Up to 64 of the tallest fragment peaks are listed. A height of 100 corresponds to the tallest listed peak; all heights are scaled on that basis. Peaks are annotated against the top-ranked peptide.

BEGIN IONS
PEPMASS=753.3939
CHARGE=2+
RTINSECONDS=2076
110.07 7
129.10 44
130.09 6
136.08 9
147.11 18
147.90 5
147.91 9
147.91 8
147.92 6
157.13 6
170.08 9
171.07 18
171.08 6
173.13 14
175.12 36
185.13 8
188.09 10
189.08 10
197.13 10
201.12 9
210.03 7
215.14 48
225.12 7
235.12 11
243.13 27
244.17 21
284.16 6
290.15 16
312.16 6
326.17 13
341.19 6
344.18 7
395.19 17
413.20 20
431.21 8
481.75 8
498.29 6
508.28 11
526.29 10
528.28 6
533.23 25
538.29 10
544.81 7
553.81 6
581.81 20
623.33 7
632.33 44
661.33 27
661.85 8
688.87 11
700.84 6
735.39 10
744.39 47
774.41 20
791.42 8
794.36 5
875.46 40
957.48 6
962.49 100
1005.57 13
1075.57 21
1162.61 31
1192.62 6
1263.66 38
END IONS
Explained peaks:
mz,ion
173.13,int SL-CO
175.12,y1
201.12,int SL
215.14,a2
225.12,b2-H2O
243.13,b2
290.15,y2
326.17,b3-H2O
344.18,b3
413.20,b4-H2O
431.21,b4
481.75,y8++
526.29,b5-H2O
533.23,y4
538.29,y9++
581.81,y10++
623.33,y11-H2O++
632.33,y11++
661.33,y5
688.87,y12++
744.39,precursor-H2O++
774.41,y6
875.46,y7
962.49,y8
1075.57,y9
1162.61,y10
1263.66,y11
Putative peptide: ELTSLSTLKNEDR (confidence 99%)
Theoretical neutral mass: 1504.7733 Da | Error: -0.0 ppm | Intensity explained: 65% | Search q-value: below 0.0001 | Measured neutral mass: 1504.773 Da | Order not fixed by the main ion series: N10-E11

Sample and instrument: Species in the dataset: Sulfurospirillum multivorans and Sulfurospirillum cavolei NBRC 109482. Conditions of this sample: material: cells; extract: crude extract, short SDS gel cleanup. Protein cleavage by trypsin. Fragment spectra were generated by HCD and measured on Orbitrap Fusion.